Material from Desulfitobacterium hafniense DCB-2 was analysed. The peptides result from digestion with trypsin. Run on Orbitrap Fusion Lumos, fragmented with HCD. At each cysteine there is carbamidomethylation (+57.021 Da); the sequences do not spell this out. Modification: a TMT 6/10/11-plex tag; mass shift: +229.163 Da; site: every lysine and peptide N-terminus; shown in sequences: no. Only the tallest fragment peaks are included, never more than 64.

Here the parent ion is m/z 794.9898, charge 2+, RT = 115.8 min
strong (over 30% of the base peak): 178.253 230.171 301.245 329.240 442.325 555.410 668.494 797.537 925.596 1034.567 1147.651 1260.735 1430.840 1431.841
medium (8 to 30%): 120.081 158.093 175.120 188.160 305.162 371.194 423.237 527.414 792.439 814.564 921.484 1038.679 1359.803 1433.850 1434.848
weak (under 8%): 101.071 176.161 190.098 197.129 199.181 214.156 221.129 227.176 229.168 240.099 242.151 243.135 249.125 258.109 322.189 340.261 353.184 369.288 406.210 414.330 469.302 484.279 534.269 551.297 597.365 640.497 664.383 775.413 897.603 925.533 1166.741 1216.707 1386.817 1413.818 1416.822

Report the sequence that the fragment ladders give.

The precursor's neutral mass is 1587.965 Da, given m/z 794.9898 and charge 2+.

y fragments, read from the C-terminus, starting with one water and one proton (19.018):
y1 175.120: +156.102 = R
y2 322.189: +147.069 = F
y3 423.237: +101.048 = T
y4 551.297: +128.060 = Q
y5 664.383: +113.086 = L/I
y6 792.439: +128.056 = Q
y7 921.484: +129.045 = E
y8 1034.567: +113.083 = L/I
y9 1147.651: +113.084 = L/I
y10 1260.735: +113.084 = L/I
Subtract the last y ion from the whole peptide (MH+): 328.24 = V with the terminal +229.16

Starting from a proton (1.007), the b series reads from the N-terminus:
b1 329.240: +328.233 = V with the terminal +229.16
b2 442.325: +113.085 = L/I
b3 555.410: +113.085 = L/I
b4 668.494: +113.084 = L/I
b5 797.537: +129.043 = E
b6 925.596: +128.059 = Q
b7 1038.679: +113.083 = L/I
b8 1166.741: +128.062 = Q
Delta mass, final b ion to full peptide (MH+ minus water): 404.22 = a stretch of undetermined residues

The sequence assigned to this spectrum is VLILEQIQTFR, and its computed mass is 1587.955 Da. The ladders do not distinguish L from I.

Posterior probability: 0.99
Identified fragments:
175.120 y1 +R
322.189 y2 +F
423.237 y3 +T
551.297 y4 +Q
664.383 y5 +I
792.439 y6 +Q
921.484 y7 +E
1034.567 y8 +L
1147.651 y9 +I
1260.735 y10 +L
329.240 b1 +V
442.325 b2 +L
555.410 b3 +I
668.494 b4 +L
797.537 b5 +E
925.596 b6 +Q
1038.679 b7 +I
1166.741 b8 +Q
158.093 y1-NH3
305.162 y2-NH3
406.210 y3-NH3
534.269 y4-NH3
775.413 y6-NH3
301.245 a1
414.330 a2
527.414 a3
640.497 a4
897.603 a6
199.181 internal LI-CO
214.156 internal QI-CO
221.129 internal TF-CO
227.176 internal LI
240.099 internal EQ-H2O
242.151 internal QI
243.135 internal LE
249.125 internal TF
258.109 internal EQ
340.261 internal LIL
353.184 internal LEQ-H2O
371.194 internal LEQ
469.302 internal LILE
484.279 internal ILEQ
101.071 imm(Q)
120.081 imm(F)
230.171 cleaved tag